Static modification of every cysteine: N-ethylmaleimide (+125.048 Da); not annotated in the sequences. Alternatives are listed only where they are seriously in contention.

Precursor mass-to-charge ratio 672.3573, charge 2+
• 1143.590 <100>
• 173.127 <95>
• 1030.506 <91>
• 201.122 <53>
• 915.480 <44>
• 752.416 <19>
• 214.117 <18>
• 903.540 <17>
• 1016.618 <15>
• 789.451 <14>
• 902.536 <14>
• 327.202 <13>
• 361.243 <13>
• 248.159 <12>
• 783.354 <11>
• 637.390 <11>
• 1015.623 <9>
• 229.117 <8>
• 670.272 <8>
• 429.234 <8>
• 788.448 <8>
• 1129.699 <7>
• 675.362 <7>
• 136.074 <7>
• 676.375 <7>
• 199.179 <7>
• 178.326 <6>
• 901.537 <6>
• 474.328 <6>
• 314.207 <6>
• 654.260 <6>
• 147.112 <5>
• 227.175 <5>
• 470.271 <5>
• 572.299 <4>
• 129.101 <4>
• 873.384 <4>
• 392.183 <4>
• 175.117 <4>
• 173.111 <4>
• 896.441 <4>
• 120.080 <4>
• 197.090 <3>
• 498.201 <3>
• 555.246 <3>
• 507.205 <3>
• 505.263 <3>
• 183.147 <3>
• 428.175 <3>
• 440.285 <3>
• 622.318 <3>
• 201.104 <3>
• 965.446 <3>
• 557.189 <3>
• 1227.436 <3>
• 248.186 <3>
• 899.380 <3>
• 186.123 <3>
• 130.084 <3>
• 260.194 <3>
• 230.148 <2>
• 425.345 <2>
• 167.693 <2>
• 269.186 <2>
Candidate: SLLDYDYLITK
Confidence: moderate, 80%
Lower-ranked matches: SLIDYDYLITK - very low, 20%
Fragment ions (first sequence): y1 (147.112), y2 (248.159), y3 (361.243), y4 (474.328), y5 (637.390), y6 (752.416), y7 (915.480), y8 (1030.506), y9 (1143.590), y9²⁺ (572.299), b2 (201.122), b3 (314.207), b4 (429.234), y1-H2O (129.101), y1-NH3 (130.084), y2-H2O (230.148), a2 (173.127), int LL-CO (199.179), int LL (227.175), int LD (229.117), int LDY (392.183), int LLDY (505.263), int LDYD (507.205), int YDYL (555.246), int DYDY (557.189), imm(Y) (136.074)

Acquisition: Species in the dataset: Yarrowia lipolytica and Rhodotorula toruloides. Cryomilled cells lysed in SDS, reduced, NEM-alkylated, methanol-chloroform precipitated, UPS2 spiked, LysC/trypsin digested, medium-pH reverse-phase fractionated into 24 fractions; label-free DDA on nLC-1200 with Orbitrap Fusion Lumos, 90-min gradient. Sample details: strain: IFO0880; material: cells; method: label-free data-dependent acquisition, Orbitrap Fusion Lumos. The peptides come from proteins digested with trypsin. Fragmentation = HCD.